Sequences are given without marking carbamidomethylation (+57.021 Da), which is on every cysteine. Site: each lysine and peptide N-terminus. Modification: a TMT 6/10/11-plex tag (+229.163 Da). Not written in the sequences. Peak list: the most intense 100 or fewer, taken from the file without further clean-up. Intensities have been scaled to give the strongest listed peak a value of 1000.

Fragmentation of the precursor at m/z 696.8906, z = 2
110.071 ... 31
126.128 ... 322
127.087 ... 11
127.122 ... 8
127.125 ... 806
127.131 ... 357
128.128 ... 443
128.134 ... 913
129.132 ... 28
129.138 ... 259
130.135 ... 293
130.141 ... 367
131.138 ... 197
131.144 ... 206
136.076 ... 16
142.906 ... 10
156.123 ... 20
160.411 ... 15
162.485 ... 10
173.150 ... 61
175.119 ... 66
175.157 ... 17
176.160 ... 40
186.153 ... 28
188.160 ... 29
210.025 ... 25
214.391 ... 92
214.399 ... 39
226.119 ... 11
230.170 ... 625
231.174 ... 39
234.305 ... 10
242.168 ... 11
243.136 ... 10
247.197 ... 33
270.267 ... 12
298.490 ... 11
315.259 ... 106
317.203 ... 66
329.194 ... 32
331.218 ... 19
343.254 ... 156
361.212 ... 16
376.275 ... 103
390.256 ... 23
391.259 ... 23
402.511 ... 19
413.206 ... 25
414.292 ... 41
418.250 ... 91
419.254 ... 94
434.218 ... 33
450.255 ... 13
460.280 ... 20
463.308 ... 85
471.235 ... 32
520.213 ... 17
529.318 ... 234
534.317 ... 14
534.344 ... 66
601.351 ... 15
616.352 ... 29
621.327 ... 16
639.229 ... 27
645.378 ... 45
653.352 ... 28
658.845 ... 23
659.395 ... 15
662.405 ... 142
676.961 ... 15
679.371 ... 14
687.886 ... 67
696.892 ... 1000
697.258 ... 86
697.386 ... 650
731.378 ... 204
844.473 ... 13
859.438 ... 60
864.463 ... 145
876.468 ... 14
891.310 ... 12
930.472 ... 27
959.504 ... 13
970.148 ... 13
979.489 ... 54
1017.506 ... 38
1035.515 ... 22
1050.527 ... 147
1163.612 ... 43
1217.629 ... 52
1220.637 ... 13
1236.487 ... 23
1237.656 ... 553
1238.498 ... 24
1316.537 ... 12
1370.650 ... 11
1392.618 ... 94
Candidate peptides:
  LADSDQASK 99%
Chemical formula: C53[13C]8H103N13[15N]2O21
Monoisotopic mass: 1391.7662 Da
Mass error: +0.3 ppm
Cleavages seen: 8 of 8
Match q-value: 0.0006
Protein: Nuclear mitotic apparatus protein 1 (NUMA1, Q14980)
Position in protein: 1558-1566
Observed mass: 1391.767 Da
Order taken from the database: none
Labelled peaks: y1 (376.275); y2 (463.308); y3 (534.344); y4 (662.405); y6 (864.463); y7 (979.489); y8 (1050.527); b1 (343.254); b2 (414.292); b3 (529.318); b4 (616.352); b5 (731.378); b6 (859.438); b7 (930.472); b8 (1017.506); y4-NH3 (645.378); a1 (315.259); p-H2O^2 (687.886); p^2 (696.892); tag ion (230.170); reporter (126.128); reporter (127.122); reporter (127.125); reporter (127.131); reporter (128.128); reporter (128.134); reporter (129.132); reporter (129.138); reporter (130.135); reporter (130.141); reporter (131.138); reporter (131.144); tag ion isotope (231.174)

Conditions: The biological material was derived from Homo sapiens. The digest was prepared with trypsin. Mass spectrometer used: Q Exactive HF-X. Fragment m/z values are singly charged equivalents where a charge could be assigned, and as recorded otherwise.